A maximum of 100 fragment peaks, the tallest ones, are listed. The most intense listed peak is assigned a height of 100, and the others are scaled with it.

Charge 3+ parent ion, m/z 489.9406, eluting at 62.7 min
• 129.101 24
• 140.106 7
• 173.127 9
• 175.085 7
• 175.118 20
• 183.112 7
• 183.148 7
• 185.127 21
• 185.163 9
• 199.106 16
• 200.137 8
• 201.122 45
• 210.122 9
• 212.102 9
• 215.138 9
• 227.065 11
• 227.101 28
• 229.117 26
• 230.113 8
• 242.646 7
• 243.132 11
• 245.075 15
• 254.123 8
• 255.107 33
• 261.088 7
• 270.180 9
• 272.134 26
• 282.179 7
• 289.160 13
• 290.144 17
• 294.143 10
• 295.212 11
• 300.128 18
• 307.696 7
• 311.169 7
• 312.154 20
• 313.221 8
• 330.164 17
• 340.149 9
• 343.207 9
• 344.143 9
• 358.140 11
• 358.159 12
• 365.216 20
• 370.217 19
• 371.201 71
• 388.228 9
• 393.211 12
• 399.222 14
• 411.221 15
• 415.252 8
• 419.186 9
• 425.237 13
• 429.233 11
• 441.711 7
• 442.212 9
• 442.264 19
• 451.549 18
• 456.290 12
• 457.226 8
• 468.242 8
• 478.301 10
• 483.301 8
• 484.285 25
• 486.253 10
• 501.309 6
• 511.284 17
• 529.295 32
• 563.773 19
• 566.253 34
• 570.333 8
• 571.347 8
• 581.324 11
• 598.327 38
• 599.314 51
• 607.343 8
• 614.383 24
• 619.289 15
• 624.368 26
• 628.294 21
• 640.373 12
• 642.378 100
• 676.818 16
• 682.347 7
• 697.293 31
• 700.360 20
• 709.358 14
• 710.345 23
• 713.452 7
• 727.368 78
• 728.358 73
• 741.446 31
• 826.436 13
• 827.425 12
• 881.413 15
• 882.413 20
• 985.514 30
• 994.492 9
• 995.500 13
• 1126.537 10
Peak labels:
- 175.118: y1
- 183.112: b2-NH3
- 200.137: b2
- 242.646: y4-NH3 2+
- 272.134: y2-NH3
- 289.160: y2
- 295.212: b3-H2O
- 312.154: int(LES-H2O)
- 313.221: b3
- 330.164: int(LES)
- 340.149: int(ED[-18.0106]L)
- 370.217: y3-H2O
- 371.201: y3-NH3
- 388.228: y3
- 425.237: b4-NH3
- 429.233: int(ESLV)
- 442.264: b4
- 483.301: y4-H2O
- 484.285: y4-NH3
- 501.309: y4
- 511.284: b5-H2O
- 529.295: b5
- 581.324: b11-H2O 2+
- 598.327: y5
- 614.383: a6
- 624.368: b6-H2O
- 642.378: b6
- 709.358: y6-H2O
- 710.345: y6-NH3
- 713.452: a7
- 727.368: y6
- 741.446: b7
- 826.436: y7
Peptide call: AKLESLVED[-18.0106]LVNR
Match probability: 0.75
Next best: nothing close
Measured neutral mass: 1466.800 Da

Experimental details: The protease here was trypsin. Instrument = Orbitrap Fusion Lumos; fragmentation = HCD.